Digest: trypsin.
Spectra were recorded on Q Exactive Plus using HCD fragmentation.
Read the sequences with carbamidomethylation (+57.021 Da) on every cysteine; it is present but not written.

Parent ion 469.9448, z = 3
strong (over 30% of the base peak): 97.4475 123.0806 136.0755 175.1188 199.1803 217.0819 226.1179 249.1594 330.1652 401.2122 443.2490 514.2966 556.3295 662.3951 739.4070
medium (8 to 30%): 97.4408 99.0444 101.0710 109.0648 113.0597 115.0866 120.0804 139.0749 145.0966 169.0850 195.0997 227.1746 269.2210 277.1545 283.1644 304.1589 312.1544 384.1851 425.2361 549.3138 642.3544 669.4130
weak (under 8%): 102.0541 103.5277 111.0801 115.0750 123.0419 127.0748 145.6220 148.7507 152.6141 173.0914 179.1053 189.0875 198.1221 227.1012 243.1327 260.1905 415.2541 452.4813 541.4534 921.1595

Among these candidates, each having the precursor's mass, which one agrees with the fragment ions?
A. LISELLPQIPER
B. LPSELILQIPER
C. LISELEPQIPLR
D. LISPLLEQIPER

A

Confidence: secure
Ions assigned:
175.1188	y1
304.1589	y2
401.2122	y3
514.2966	y4
642.3544	y5
739.4070	y6
227.1746	b2
443.2490	b4
556.3295	b5
669.4130	b6
384.1851	y3-NH3
425.2361	b4-H2O
199.1803	a2
415.2541	a4
189.0875	int(SE-CO)
198.1221	int(PQ-CO)
217.0819	int(SE)
226.1179	int(PQ)
227.1012	int(PE)
243.1327	int(EL)
312.1544	int(ISE-H2O)
330.1652	int(ISE)
101.0710	immonium Q
102.0541	immonium E